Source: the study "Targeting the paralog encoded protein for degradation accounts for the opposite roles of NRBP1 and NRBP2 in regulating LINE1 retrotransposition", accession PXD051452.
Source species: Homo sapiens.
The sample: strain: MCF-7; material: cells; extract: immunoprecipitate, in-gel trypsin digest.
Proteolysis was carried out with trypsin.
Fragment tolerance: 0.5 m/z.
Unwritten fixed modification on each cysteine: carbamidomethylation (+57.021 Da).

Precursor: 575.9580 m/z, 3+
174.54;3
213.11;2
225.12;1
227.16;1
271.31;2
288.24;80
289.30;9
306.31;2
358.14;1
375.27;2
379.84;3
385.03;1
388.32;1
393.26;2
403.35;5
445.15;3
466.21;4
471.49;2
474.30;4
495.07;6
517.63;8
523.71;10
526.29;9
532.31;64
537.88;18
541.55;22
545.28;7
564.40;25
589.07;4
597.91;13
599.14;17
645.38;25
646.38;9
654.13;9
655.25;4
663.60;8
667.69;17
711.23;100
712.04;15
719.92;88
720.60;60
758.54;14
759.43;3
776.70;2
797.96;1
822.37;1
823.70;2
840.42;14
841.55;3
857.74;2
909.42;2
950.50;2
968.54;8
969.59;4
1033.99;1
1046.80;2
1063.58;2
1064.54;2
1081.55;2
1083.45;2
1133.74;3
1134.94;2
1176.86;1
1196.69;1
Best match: DW(+3.99)SHYFKIIEDLR (prob. 90%)
Elemental formula: C80H116N20O23
Theoretical neutral mass: 1724.8522 Da
Mass error: -0.0 ppm
Bonds covered: 10 of 12
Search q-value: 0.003
Observed mass: 1724.852 Da
Ions assigned:
711.23  y11++
719.92  b11++
288.24  y2
532.31  y4
645.38  y5
541.55  b8++
537.88  y12+++
599.14  y9++
667.69  y10++
758.54  y6
840.42  b6
597.91  b9++
646.38  y5 13C
968.54  b7
403.35  y3
969.59  b7 13C
379.84  y6++
841.55  b6 13C
759.43  y6 13C
375.27  b3-H2O
271.31  y2-NH3
306.31  b2
1081.55  b8
1196.69  y9